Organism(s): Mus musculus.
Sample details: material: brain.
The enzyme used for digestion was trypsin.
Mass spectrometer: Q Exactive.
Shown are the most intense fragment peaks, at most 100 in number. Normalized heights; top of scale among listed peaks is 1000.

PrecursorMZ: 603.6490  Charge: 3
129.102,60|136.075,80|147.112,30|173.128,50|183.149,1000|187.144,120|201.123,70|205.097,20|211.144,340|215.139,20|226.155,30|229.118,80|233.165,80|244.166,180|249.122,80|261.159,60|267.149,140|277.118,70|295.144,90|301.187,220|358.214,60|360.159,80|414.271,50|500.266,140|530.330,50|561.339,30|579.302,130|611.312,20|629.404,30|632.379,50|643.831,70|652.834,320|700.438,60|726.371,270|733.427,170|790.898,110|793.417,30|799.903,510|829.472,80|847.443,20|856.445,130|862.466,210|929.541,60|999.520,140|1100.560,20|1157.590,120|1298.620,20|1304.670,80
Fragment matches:
ion	m/z
y_1	147.112
y_2	244.166
y_3	301.187
y_4	414.271
y_5	561.339
y_6	632.379
y_7	733.427
y_8	862.466
y_9	999.520
y_9^2+	500.266
y_10	1100.560
y_11	1157.590
y_11^2+	579.302
y_12	1304.670
y_12^2+	652.834
y_13^2+	726.371
y_14^2+	799.903
y_15^2+	856.445
b_2	211.144
b_3	358.214
y_1-H2O	129.102
y_2-H2O	226.155
y_12-H2O^2+	643.831
y_14-H2O^2+	790.898
y_15-H2O^2+	847.443
a_2	183.149
int. FG	205.097
int. IF-CO	233.165
int. IF	261.159
int. FF-CO	267.149
int. FF	295.144
Proposed peptide: PIFFFGTHETAFLGPK
Match confidence: 99%
Modifications: none
Molecular formula: C90H125N19O21
Calculated mass: 1807.9297 Da
Intensity explained: 83%
Cleavages seen: 15 of 15
Neutral mass: 1807.925 Da
Termini: one end was not made by the enzyme
Residues the ladder does not order: none